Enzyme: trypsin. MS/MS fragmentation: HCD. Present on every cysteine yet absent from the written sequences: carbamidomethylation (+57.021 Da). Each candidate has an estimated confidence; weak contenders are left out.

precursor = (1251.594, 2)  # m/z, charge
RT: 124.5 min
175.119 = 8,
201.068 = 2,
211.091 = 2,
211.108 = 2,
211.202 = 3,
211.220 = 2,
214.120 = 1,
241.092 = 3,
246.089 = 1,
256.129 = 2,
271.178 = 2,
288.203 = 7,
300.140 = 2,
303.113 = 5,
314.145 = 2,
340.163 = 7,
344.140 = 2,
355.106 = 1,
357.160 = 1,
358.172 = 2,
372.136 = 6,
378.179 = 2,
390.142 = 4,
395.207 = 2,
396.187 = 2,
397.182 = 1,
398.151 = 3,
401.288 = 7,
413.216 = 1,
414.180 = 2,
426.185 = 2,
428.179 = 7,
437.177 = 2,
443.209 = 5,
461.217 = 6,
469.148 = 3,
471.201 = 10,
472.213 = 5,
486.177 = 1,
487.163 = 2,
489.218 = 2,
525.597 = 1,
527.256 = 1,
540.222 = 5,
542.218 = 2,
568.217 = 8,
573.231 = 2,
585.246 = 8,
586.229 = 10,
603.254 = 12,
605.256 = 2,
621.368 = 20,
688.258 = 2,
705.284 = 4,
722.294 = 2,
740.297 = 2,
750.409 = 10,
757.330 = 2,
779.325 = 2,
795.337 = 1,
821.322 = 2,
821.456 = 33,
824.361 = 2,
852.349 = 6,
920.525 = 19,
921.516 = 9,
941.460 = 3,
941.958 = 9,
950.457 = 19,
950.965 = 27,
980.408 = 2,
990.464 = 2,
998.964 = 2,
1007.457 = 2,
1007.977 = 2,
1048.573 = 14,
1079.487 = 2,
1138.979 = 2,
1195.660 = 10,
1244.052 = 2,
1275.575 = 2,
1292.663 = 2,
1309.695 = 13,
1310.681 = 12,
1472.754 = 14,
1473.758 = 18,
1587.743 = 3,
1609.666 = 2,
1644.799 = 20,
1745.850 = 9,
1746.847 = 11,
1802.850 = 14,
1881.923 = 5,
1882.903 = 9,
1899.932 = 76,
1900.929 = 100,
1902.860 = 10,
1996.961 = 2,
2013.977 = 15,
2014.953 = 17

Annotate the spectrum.
175.119 is y1, 288.203 is y2, 401.288 is y3, 621.368 is y5, 750.409 is y6, 821.456 is y7, 920.525 is y8, 1048.573 is y9, 1195.660 is y10, 1309.695 is y11, 1472.754 is y12, 1644.799 is y14, 1745.850 is y15, 1802.850 is y16, 1899.932 is y17, 950.457 is y17^2+, 2013.977 is y18, 246.089 is b3, 303.113 is b4, 390.142 is b5, 489.218 is b6, 603.254 is b7, 757.330 is b9, 271.178 is y2-NH3, 1292.663 is y11-NH3, 1881.923 is y17-H2O, 1882.903 is y17-NH3, 941.460 is y17-H2O^2+, 941.958 is y17-NH3^2+, 1996.961 is y18-NH3, 998.964 is y18-NH3^2+, 372.136 is b5-H2O, 471.201 is b6-H2O, 585.246 is b7-H2O, 586.229 is b7-NH3, 740.297 is b9-NH3, 461.217 is a6, 214.120 is int(VN), 256.129 is int(PGT), 358.172 is int(GSVN), 428.179 is int(PGTGD), 950.965 is y17^2+ iso1, 1473.758 is y12 iso1, 1746.847 is y15 iso1, 1900.929 is y17 iso1

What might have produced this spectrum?
MGGGSVNPGTGDYNFQVAEGYIIR [high, 99%]

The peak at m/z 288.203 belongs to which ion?
m/z 288.203: y2, the last 2 residues (IR), charge 1+.

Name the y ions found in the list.
y1, y2, y3, y5, y6, y7, y8, y9, y10, y11, y12, y14, y15, y16, y17 and y18.

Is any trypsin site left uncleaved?
No, none.